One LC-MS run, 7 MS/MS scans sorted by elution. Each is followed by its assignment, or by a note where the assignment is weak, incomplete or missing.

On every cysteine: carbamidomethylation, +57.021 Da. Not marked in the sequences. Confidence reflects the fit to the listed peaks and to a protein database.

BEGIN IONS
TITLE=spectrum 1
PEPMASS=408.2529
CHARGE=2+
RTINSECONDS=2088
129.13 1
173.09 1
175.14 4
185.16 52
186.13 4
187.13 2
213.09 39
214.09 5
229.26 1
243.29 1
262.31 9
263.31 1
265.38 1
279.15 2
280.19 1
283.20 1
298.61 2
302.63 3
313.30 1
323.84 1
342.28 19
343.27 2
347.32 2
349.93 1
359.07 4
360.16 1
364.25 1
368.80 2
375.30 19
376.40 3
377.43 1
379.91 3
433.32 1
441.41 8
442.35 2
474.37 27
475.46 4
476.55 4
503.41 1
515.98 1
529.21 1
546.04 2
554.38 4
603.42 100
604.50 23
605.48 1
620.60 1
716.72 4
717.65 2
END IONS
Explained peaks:
mz,ion
175.14,y1 +R
262.31,y2 +S
375.30,y3 +I
474.37,y4 +V
603.42,y5 +E
213.09,b2 +VL
342.28,b3 +E
441.41,b4 +V
554.38,b5 +I
185.16,a2
376.40,y3 isotope
442.35,b4 isotope
475.46,y4 isotope
604.50,y5 isotope
Possible identities: {"VLEVISR": "99%"}

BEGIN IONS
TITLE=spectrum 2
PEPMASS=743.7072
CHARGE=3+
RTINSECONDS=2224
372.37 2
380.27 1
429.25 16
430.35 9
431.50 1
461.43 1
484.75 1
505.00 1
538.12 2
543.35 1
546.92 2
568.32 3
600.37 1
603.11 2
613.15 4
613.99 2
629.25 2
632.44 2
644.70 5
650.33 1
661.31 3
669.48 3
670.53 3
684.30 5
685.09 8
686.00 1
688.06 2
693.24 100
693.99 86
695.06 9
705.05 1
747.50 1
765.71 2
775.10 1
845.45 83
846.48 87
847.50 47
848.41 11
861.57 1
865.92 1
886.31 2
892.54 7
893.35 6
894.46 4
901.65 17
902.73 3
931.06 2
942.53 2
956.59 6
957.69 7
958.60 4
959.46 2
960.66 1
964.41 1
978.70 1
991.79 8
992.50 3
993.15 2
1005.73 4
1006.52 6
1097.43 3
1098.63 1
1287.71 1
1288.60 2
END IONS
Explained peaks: no assignments
Possible identities: no confident match

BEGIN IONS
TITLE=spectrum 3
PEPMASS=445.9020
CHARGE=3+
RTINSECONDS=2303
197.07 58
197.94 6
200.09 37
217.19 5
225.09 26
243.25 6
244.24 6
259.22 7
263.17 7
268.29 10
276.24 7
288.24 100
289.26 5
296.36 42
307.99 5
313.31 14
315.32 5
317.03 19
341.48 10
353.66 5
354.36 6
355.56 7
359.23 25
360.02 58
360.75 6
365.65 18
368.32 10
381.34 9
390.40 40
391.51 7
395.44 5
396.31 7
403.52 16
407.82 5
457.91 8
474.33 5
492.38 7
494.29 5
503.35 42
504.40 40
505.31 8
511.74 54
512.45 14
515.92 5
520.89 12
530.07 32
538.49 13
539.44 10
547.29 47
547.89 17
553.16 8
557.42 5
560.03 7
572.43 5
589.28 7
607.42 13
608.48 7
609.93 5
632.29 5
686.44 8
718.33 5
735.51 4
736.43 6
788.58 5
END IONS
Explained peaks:
mz,ion
288.24,y2 +LR
403.52,y3 +D
317.03,y5++ +KT
390.40,y6++ +F
511.74,y8++ +QD
547.29,y9++ +A
365.65,y9+++
243.25,b2 +EI
557.42,b5 +AQD
381.34,y6-H2O++
538.49,y9-H2O++
225.09,b2-H2O
Possible identities: {"EIAQDFKTDLR": "90%"}

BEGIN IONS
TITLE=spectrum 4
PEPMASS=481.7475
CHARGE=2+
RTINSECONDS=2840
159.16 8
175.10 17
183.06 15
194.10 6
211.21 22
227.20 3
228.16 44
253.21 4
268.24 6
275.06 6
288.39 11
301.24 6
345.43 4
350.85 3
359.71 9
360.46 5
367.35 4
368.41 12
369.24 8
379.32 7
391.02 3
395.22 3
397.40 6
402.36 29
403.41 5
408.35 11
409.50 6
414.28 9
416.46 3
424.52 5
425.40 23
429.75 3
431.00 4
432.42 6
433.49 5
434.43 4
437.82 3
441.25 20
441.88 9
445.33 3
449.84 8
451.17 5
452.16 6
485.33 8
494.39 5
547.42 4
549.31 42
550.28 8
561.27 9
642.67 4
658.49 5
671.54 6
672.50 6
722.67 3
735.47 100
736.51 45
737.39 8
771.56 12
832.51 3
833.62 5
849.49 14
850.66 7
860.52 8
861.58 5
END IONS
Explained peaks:
mz,ion
175.10,y1 +R
288.39,y2 +L
402.36,y3 +N
549.31,y4 +M[Oxidation]
735.47,y5 +W
368.41,y5++
849.49,y6 +N
425.40,y6++
228.16,b2 +LN
414.28,b3 +W
561.27,b4 +M[Oxidation]
832.51,y6-NH3
211.21,b2-NH3
159.16,imm. W
403.41,y3 isotope
550.28,y4 isotope
736.51,y5 isotope
850.66,y6 isotope
Possible identities: {"LNWM[Oxidation]NLR": "95%"}

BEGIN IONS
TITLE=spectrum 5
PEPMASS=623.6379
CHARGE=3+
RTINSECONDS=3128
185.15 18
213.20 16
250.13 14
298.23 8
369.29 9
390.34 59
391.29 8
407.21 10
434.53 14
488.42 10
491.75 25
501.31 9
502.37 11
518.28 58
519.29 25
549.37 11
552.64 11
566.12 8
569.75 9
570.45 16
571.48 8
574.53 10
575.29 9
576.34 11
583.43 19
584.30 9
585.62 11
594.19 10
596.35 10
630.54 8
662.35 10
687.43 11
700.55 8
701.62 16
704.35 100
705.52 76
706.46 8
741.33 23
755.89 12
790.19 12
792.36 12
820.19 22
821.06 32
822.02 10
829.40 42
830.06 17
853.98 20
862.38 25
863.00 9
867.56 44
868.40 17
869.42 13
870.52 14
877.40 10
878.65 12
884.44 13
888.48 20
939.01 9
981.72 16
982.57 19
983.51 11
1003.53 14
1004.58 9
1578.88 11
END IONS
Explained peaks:
mz,ion
390.34,y3 +GWK
518.28,y4 +Q
704.35,y5 +W
867.56,y6 +Y
434.53,y6++
585.62,y9++ +GMN
878.65,y14++
213.20,b2 +IV
888.48,b8
583.43,b10++ +NY
862.38,b14++
501.31,y4-NH3
755.89,y12-H2O++
870.52,b8-H2O
574.53,b10-H2O++
185.15,a2
700.55,y11++ or b6
391.29,y3 isotope
519.29,y4 isotope
868.40,y6 isotope
Possible identities: {"IVKETEGMNYWQGWK": "99%"}

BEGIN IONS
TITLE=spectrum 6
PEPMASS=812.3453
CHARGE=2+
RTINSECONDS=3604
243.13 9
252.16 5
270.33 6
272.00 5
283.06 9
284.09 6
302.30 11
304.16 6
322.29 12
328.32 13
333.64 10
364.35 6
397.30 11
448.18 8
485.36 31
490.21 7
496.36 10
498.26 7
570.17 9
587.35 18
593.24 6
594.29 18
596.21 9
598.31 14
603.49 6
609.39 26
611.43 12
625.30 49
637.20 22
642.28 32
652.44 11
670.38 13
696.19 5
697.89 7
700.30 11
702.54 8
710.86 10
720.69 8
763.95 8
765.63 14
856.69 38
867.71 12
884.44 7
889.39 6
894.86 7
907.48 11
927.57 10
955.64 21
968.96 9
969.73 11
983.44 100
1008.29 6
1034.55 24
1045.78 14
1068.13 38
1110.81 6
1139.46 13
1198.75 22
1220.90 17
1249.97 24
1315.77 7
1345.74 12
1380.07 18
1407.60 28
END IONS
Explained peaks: no assignments
Possible identities: unassigned

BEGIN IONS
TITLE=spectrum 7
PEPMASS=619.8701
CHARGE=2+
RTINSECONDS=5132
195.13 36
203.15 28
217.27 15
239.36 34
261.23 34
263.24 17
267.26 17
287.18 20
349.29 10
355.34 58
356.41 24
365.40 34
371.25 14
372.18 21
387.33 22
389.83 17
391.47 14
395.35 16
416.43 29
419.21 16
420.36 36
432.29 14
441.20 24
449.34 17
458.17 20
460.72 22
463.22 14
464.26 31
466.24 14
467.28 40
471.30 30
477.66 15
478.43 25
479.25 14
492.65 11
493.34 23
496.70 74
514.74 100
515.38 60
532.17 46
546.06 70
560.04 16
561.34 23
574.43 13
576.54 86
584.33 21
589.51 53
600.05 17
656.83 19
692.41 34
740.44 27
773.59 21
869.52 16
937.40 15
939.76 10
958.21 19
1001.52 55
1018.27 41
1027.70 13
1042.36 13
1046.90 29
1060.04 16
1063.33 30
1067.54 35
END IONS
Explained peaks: no assignments
Possible identities: no reliable match

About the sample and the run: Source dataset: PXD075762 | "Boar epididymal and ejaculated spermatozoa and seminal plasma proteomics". The analysed material came from Sus scrofa domesticus. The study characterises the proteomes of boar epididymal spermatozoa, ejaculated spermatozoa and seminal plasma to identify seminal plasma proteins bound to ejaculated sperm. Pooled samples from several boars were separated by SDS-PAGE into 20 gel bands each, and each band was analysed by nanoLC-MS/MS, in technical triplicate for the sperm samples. Experimental condition: strain: Pietrain; material: ejaculated spermatozoa; health: mature fertile; fraction: gel band 17; extract: SDS extraction, SDS-PAGE in-gel tryptic digest. The protein sample was treated with trypsin for digestion. MS/MS on LTQ Orbitrap Velos, fragmentation by CID. MS2 resolution: low (0.5 m/z tolerance).